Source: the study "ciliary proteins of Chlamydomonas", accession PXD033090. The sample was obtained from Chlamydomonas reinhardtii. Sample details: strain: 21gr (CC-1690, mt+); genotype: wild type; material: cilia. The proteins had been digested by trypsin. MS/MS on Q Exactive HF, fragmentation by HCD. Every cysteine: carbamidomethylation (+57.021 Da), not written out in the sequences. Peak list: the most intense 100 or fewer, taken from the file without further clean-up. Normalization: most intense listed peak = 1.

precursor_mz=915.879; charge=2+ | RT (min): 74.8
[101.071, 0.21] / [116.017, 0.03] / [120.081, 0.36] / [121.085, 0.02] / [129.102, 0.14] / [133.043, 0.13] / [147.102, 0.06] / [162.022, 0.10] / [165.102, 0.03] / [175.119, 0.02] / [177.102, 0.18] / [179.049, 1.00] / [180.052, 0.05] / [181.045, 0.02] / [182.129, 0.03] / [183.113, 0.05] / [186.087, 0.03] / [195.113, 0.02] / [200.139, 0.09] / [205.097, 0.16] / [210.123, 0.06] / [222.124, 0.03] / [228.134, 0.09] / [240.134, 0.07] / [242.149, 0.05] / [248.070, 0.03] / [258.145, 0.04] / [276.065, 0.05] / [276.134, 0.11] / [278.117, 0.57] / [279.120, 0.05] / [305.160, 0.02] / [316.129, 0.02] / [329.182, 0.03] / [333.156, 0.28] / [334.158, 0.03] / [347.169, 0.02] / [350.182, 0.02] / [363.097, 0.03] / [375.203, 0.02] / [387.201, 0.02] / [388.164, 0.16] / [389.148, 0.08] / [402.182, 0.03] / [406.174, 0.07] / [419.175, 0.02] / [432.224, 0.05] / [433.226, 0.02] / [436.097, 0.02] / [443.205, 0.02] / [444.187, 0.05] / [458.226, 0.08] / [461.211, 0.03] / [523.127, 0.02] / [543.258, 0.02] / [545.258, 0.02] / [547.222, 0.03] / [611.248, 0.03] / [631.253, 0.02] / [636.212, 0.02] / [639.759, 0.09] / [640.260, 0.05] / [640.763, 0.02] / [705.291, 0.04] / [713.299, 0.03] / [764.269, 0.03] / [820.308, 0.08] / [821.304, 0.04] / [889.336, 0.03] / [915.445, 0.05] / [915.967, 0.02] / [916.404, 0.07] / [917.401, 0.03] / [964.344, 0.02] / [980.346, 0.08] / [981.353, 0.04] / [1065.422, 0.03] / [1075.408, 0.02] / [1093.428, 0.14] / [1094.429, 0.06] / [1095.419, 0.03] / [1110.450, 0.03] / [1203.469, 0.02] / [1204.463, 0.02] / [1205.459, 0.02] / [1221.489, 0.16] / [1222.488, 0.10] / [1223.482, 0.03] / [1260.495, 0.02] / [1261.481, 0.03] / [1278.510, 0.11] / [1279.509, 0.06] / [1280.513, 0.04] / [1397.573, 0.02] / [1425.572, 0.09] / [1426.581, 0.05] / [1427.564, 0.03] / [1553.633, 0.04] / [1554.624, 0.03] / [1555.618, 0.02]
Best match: KEAESCDCLQGFQVC
Assignment confidence: confident, 99%
Modified residues: only the fixed ones; Theoretical neutral mass: 1829.7383 Da; Explained intensity: 82%; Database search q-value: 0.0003; Neutral mass: 1829.743 Da
Fragment ions:
101.071  imm. Q
120.081  imm. F
121.085  imm. F iso1
133.043  imm. C(cam)
177.102  internal-GF-28
179.049  y1
180.052  y1 iso1
186.087  internal-QG
200.139  internal-QV-28
205.097  internal-GF
228.134  internal-QV
240.134  b2-18
242.149  internal-LQ
248.070  internal-SC
258.145  b2
276.065  internal-CD
276.134  internal-FQ
278.117  y2
279.120  y2 iso1
329.182  b3
333.156  internal-QGF
334.158  internal-QGF iso1
363.097  internal-SCD
375.203  internal-FQV
388.164  y3-18
389.148  y3-17
402.182  internal-CLQ
406.174  y3
432.224  internal-GFQV
433.226  internal-GFQV iso1
436.097  internal-CDC
458.226  b4
461.211  internal-QGFQ
523.127  internal-SCDC
545.258  b5
547.222  b9^2+
611.248  b10^2+
639.759  b11^2+
640.260  b11^2+ iso1
640.763  b11^2+ iso2
705.291  b6
713.299  b12^2+
820.308  b7
821.304  b7 iso1
980.346  b8
981.353  b8 iso1
1093.428  b9
1094.429  b9 iso1
1203.469  b10-18
1204.463  b10-17
1205.459  b10-17 iso1
1221.489  b10
1222.488  b10 iso1
1223.482  b10 iso2
1260.495  b11-18
1261.481  b11-17
1278.510  b11
1279.509  b11 iso1
1280.513  b11 iso2
1425.572  b12
1426.581  b12 iso1
1553.633  b13
1554.624  b13 iso1
1555.618  b13 iso2